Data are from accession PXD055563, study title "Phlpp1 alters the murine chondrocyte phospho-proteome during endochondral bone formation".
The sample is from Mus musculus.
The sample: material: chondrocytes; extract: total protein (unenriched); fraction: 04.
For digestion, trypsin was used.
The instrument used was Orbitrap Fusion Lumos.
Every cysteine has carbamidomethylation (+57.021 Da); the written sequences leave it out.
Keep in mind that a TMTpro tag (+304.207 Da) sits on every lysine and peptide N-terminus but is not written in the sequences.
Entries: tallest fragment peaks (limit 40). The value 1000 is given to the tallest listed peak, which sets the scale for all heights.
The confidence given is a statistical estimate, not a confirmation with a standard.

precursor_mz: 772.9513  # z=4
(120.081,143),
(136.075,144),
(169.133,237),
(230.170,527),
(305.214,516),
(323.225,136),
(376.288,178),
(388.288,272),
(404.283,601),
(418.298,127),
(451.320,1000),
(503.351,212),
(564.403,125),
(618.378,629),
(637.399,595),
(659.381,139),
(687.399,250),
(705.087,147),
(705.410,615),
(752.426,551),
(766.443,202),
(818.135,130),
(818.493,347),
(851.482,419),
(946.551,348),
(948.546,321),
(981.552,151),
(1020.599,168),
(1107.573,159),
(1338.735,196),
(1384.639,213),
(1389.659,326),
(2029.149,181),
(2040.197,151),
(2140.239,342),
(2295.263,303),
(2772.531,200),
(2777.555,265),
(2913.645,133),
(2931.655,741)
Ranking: unknown